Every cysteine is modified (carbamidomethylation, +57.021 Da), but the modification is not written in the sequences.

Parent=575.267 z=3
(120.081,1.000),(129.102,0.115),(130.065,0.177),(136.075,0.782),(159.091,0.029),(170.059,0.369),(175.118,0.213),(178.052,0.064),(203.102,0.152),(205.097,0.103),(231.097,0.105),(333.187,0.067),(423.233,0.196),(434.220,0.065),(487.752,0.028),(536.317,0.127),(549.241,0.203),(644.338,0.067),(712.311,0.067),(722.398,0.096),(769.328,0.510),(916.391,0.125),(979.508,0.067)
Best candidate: FNGGLVGYFGYDCVR (confidence 90%)
Modifications: only the fixed ones
Molecular formula: C79H110N20O22S
Monoisotopic mass: 1722.7824 Da
Matched intensity: 65%
Backbone bonds with an ion: 6 of 14
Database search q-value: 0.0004
Order not shown by the fragments: F1-Y8, C13-V14
Peak labels: y1 +R 175.118, y3 +CV 434.220, y4 +D 549.241, y5 +Y 712.311, y6 +G 769.328, y7 +F 916.391, int. FG 205.097, Imm-F 120.081, Imm-Y 136.075

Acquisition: Species sampled: Pseudomonas putida KT2440. The study asks how loss of the tRNA pseudouridine synthases TruA or RluA changes the proteome of Pseudomonas putida, in relation to an elevated mutation frequency. Wild-type, truA deletion and rluA deletion strains were grown in three independent cultures each to mid-log phase and compared by label-free whole-cell proteomics. Sample details: strain: PaW85 (KT2440 isogenic); material: whole cells; genotype: truA deletion; medium: M9 glucose + casamino acids; time: mid-log phase. For digestion, trypsin was used. Which instrument? LTQ Orbitrap XL.